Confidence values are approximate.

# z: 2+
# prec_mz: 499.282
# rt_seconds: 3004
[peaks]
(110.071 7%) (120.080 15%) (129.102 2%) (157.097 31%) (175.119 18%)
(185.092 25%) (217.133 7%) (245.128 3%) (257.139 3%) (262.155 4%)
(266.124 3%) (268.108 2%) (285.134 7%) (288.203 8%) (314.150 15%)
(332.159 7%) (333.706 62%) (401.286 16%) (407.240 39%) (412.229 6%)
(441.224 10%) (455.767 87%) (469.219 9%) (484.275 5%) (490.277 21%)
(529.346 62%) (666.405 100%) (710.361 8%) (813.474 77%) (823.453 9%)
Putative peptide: SPFHQLIR (prob. 0.99)
PTMs: none | Calculated monoisotopic mass: 996.5505 Da | Bonds covered: 7 of 7 | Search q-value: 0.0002 | Precursor neutral mass: 996.549 Da
Ion assignments:
ion	m/z
H immonium	110.071
F immonium	120.080
a2	157.097
y1	175.119
b2	185.092
internal PF-CO	217.133
internal PF	245.128
internal FH-CO	257.139
internal HQ	266.124
internal FH	285.134
y2	288.203
b3-H2O	314.150
b3	332.159
y5++	333.706
y3	401.286
y6++	407.240
b7++	412.229
a4	441.224
y7++	455.767
b4	469.219
prec-H2O++	490.277
y4	529.346
y5	666.405
b6	710.361
y6	813.474
b7	823.453

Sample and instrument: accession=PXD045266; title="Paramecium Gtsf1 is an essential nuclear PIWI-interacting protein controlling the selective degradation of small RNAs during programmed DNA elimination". organism=Paramecium triaurelia. Experimental condition: strain: 51; material: whole cells; time: about 1.5 h before onset of autogamy; extract: anti-FLAG immunoprecipitation. The protein sample was treated with trypsin for digestion. The instrument was LTQ Orbitrap Elite.